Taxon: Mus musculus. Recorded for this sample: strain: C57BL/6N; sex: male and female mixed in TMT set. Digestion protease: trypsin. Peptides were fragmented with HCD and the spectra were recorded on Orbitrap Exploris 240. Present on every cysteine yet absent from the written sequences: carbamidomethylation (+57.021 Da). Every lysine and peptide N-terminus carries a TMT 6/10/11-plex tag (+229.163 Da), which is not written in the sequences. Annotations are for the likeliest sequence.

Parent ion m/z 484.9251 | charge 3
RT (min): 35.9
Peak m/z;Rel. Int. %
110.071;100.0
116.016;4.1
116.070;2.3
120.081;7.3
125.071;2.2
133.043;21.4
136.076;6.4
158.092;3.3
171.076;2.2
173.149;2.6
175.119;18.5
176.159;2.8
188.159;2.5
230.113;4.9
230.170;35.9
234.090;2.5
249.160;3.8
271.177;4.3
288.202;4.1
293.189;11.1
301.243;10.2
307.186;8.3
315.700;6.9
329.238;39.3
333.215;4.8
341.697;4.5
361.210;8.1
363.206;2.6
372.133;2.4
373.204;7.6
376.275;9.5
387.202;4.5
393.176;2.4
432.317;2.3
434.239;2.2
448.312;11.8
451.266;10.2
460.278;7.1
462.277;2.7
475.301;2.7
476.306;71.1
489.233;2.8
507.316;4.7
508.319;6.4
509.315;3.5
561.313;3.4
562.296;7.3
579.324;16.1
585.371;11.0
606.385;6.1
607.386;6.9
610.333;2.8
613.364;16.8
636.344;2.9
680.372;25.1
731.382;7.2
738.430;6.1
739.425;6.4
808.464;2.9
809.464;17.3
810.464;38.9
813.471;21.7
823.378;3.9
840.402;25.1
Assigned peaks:
110.071 → H immonium
120.081 → F immonium
133.043 → C(cam) immonium
136.076 → Y immonium
158.092 → y1-NH3
175.119 → y1
230.113 → internal TQ
230.170 → tag ion
271.177 → y2-NH3
288.202 → y2
301.243 → a1
307.186 → b3^2
329.238 → b1
387.202 → b4^2
393.176 → internal TQY
434.239 → y3-NH3
448.312 → a2
451.266 → y3
476.306 → b2
489.233 → y7^2
561.313 → y4-H2O
562.296 → y4-NH3
579.324 → y4
585.371 → a3
613.364 → b3
680.372 → y5
823.378 → y6-NH3
840.402 → y6
Best match: VFHCTQYIR 99%
Mods: only the fixed ones
Formula: C63[13C]4H102N17[15N]O16S
Monoisotopic mass: 1451.7546 Da
Mass error: -0.8 ppm
Share of listed intensity explained: 67%
Measured neutral mass: 1451.753 Da